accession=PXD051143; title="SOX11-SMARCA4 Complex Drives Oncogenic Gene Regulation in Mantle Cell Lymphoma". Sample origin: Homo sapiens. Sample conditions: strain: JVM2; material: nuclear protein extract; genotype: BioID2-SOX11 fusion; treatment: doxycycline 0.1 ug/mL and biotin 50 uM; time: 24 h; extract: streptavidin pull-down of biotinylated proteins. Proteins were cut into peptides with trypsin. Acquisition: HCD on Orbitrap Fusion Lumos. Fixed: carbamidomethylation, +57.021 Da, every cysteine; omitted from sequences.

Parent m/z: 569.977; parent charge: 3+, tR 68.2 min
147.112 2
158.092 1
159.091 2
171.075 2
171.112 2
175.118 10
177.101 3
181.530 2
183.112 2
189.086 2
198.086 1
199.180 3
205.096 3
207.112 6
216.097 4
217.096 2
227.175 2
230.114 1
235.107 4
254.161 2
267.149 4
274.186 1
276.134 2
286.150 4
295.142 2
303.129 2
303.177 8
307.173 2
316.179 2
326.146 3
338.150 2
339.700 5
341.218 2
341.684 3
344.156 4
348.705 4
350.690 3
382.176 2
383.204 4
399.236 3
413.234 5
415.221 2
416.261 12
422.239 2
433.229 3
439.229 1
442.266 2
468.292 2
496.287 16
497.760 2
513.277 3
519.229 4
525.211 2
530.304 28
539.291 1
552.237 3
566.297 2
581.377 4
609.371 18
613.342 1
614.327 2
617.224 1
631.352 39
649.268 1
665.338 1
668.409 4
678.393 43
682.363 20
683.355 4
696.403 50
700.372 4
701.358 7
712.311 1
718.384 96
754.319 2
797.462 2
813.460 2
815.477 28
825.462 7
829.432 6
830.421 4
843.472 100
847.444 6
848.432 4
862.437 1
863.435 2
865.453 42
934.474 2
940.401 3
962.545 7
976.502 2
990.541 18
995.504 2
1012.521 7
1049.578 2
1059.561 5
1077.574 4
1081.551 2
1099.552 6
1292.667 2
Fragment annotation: y1-NH3 = 158.092, int ST-H2O = 171.075, y1 = 175.118, int ST = 189.086, int TN-H2O = 198.086, int IL-CO = 199.180, int SF-CO = 207.112, int TN = 216.097, int SF-H2O = 217.096, int IL = 227.175, int SF = 235.107, b2 = 254.161, int FF-CO = 267.149, y2-NH3 = 286.150, int FF = 295.142, int STN = 303.129, y2 = 303.177, y5-H2O++ = 307.173, y5++ = 316.179, b6-H2O++ = 339.700, b6++ = 348.705, y6-H2O++ = 350.690, int SFF = 382.176, b3 = 383.204, y3-NH3 = 399.236, b7-H2O++ = 413.234, y3 = 416.261, b7++ = 422.239, y7++ = 433.229, a4 = 468.292, b4 = 496.287, y8-H2O++ = 497.760, y4-NH3 = 513.277, y4 = 530.304, b9++ = 539.291, a5 = 581.377, b5 = 609.371, y5-H2O = 613.342, y5-NH3 = 614.327, y5 = 631.352, a6 = 668.409, b6-H2O = 678.393, b6 = 696.403, y6-H2O = 700.372, y6-NH3 = 701.358, y6 = 718.384, a7 = 815.477, b7-H2O = 825.462, b7 = 843.472, y7-H2O = 847.444, y7-NH3 = 848.432, y7 = 865.453, a8 = 962.545, b8 = 990.541, y8 = 1012.521, a9 = 1049.578, b9-H2O = 1059.561, b9 = 1077.574, y9-H2O = 1081.551, y9 = 1099.552, b11 = 1292.667
Likeliest peptide: RPEILSFFSTNLQR 99%
Modified residues: none | Elemental formula: C77H122N22O22 | Monoisotopic mass: 1706.9104 Da | Cleavages seen: 12 of 13 | Protein: Integrator complex subunit 1 (INTS1, Q8N201) | Taxon: Homo sapiens | Order not shown by the fragments: R1-P2